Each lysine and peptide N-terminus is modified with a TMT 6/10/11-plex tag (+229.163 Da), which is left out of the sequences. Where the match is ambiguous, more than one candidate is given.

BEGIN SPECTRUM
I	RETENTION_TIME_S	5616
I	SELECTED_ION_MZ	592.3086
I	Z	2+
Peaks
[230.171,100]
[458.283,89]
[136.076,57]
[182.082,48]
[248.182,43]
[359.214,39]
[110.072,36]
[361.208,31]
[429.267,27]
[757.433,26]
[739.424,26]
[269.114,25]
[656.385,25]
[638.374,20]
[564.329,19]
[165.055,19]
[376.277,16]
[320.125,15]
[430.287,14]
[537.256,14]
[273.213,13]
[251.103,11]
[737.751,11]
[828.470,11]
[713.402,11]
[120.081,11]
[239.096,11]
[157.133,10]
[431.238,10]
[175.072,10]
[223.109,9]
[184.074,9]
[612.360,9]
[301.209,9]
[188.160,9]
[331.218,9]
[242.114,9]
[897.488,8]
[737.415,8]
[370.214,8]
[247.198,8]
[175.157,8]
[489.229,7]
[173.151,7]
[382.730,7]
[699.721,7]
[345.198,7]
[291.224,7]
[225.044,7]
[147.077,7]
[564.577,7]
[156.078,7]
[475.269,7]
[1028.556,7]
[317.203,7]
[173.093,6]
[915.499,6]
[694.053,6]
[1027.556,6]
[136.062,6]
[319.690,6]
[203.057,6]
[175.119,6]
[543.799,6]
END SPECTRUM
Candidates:
#1 EVPTTASSY	99%
Modified residues: only the fixed ones
Formula: C49[13C]4H83N10[15N]O19
Calculated mass: 1182.5971 Da
Precursor mass error: +4.7 ppm
Matched intensity: 49%
Bond coverage: 7 of 8
Protein match: Conserved oligomeric Golgi complex subunit 2 (COG2, Q14746)
Position in protein: 599-607
Neutral mass: 1182.603 Da
Order not shown by the fragments: P3-T4
Peak assignments:
- 182.082: y1
- 269.114: y2
- 359.214: b1
- 458.283: b2
- 656.385: b4
- 757.433: b5
- 828.470: b6
- 915.499: b7
- 251.103: y2-H2O
- 638.374: b4-H2O
- 739.424: b5-H2O
- 897.488: b7-H2O
- 331.218: a1
- 430.287: a2
- 136.076: immonium Y
- 230.171: whole tag

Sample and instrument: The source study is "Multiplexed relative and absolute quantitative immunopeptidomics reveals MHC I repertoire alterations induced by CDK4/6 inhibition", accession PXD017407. Source organism: Homo sapiens. The study develops a quantitative immunopeptidomics platform that uses heavy isotope-coded peptide MHC standards and TMT multiplexing to measure MHC class I peptide repertoire changes. Melanoma cell lines were treated with the CDK4/6 inhibitor palbociclib (1 or 10 µM, 72 h) or DMSO, with three biological replicates per condition pooled into TMT 6-plex runs; interferon-gamma stimulation was also profiled. Experimental condition: strain: SK-MEL-28; material: cultured cells; extract: MHC class I immunoprecipitated peptides. Enzyme used for proteolysis: trypsin. Instrument: Q Exactive HF; fragmentation: HCD.